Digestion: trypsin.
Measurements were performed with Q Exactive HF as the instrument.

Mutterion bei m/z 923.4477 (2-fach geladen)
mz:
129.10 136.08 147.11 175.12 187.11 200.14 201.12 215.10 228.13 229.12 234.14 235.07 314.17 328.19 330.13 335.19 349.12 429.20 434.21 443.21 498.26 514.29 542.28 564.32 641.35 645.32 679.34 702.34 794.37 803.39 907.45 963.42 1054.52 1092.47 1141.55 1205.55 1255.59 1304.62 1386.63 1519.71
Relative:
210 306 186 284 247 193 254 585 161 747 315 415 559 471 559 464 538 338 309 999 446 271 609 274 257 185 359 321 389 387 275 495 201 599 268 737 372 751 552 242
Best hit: LDVDVVLEC(+57.02)TGFYTSK (99%)
Modifications: carbamidomethylation on C9
Explained intensity: 70%
Cleavages seen: 14 of 15
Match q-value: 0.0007
Order not fixed by the main ion series: L1-D2
Matched peaks:
443.21 b(4)
1304.62 y(11)
229.12 b(2)
1205.55 y(10)
542.28 b(5)
1092.47 y(9)
215.10 internal-DV
314.17 internal-VDV
330.13 internal-DVD
963.42 y(8)
328.19 b(3)
335.19 y(3)
498.26 y(4)
803.39 y(7)
429.20 internal-DVDV
702.34 y(6)
234.14 y(2)
136.08 imm Y
514.29 a(5)
641.35 b(6)
201.12 a(2)
187.11 internal-DV-28
129.10 y(1)-18
147.11 y(1)
645.32 y(5)